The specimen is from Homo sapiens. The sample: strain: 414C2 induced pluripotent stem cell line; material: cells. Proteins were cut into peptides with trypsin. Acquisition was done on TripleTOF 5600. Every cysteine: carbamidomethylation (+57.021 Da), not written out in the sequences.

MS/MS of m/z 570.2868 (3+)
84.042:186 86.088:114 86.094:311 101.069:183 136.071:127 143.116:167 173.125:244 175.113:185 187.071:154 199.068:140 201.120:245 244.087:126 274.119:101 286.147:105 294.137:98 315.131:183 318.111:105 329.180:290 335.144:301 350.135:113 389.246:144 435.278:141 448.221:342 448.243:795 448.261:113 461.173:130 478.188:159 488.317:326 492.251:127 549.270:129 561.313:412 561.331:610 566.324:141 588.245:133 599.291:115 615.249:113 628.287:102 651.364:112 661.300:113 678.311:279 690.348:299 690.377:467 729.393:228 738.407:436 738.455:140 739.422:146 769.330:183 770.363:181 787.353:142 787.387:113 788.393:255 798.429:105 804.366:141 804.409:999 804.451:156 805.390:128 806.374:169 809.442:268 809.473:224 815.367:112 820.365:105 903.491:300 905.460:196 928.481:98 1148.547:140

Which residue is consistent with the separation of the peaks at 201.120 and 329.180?
A gap of 128.060 fits glutamine (Q), residue mass 128.059.

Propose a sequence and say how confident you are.
SLQYGEQVNEILCR
Certainty: confident

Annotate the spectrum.
804.409 (y6), 561.313 (y4), 86.094 (imm L/I), 335.144 (y2), 690.348 (y5), 329.180 (b3), 678.311 (b6), 201.120 (b2), 315.131 (internal GEQ), 806.374 (b7), 549.270 (b5), 492.251 (b4), 350.135 (internal YGE), 787.387 (y6-NH3)

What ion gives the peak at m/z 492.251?
The identity of the m/z 492.251 peak is b4: the first 4 residues (SLQY), charge 1+.

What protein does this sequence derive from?
DnaJ homolog subfamily C member 13 (DNAJC13, O75165), residues 2169 to 2182.

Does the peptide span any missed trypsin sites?
No, none.

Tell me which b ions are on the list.
b2, b3, b4, b5, b6 and b7.